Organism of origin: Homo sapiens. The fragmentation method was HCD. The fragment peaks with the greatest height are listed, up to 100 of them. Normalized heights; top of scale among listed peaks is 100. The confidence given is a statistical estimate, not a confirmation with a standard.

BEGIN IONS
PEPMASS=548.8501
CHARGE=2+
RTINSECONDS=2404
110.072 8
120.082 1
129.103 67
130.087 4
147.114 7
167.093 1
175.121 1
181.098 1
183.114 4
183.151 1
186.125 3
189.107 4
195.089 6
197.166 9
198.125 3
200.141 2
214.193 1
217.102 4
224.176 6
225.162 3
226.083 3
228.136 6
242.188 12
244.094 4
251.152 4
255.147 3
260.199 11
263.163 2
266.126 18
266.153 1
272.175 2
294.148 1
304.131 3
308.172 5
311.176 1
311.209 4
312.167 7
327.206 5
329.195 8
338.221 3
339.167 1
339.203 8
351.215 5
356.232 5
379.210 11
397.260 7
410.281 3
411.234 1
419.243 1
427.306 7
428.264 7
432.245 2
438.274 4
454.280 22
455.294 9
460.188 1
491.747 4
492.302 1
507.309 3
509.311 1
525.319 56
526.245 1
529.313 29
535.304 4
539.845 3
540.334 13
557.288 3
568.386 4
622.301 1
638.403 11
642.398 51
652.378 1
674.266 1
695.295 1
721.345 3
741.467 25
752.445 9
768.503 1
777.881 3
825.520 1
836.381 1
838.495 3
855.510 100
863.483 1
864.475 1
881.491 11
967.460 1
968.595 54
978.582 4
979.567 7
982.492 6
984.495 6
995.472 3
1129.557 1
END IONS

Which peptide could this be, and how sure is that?
KLNVITVGPR
Confidence: near certain, 99%

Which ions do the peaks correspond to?
y1+ 175.121, internal LN-CO 200.141, a2+ 214.193, b2-H2O+ 224.176, b2-NH3+ 225.162, internal LN 228.136, b2+ 242.188, y2-NH3+ 255.147, y2+ 272.175, y3-NH3+ 312.167, internal LNV 327.206, y3+ 329.195, b3-H2O+ 338.221, b3-NH3+ 339.203, b3+ 356.232, y4-NH3+ 411.234, y4+ 428.264, b4-NH3+ 438.274, y5+ 529.313, precursor-H2O++ 539.845, precursor-NH3++ 540.334, b5+ 568.386, y6+ 642.398, y7+ 741.467, b7+ 768.503, b8+ 825.520, y8+ 855.510, y9+ 968.595

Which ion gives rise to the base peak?
At m/z 855.510 the ion is y8+, which denotes the last 8 residues (NVITVGPR), charge 1+.

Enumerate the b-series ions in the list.
b2, b3, b5, b7 and b8.

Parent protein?
Catalase (CAT, P04040), residues 38 to 47.